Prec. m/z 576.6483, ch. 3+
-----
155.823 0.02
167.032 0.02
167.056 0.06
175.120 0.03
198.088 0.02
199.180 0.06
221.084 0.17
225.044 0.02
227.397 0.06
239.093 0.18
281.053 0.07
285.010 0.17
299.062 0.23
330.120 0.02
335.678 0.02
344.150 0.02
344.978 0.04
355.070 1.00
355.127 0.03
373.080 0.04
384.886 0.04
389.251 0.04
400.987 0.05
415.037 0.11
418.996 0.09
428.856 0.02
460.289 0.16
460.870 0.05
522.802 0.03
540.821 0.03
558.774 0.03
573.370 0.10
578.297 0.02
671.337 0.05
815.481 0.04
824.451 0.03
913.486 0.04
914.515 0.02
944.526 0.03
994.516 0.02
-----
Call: DKEVQALENQLATLR
Confidence in the match: 90%
Mods: none; Molecular formula: C73H126N22O26; Mass error: +1.0 ppm; Intensity explained: 14%; Bond coverage: 7 of 14; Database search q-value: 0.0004; Source protein: Serine/threonine-protein kinase MRCK beta (SPD_1072, A0A0H2ZNJ9); Species: Streptococcus pneumoniae; Precursor neutral mass: 1726.923 Da; Order not shown by the fragments: D1-A6, N9-Q10, T13-L14
Matched peaks:
175.120  y1
389.251  y3
460.289  y4
573.370  y5
671.337  b6
815.481  y7
944.526  y8

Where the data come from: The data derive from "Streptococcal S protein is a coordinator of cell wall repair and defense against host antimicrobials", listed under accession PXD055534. Sample source (organism): Streptococcus pneumoniae D39. Recorded for this sample: strain: D39; material: cell lysate; medium: C+Y medium; time: exponential phase (OD600 0.2); extract: GFP-Trap pull-down. Cleaved with trypsin. The instrument used was Orbitrap Exploris 480.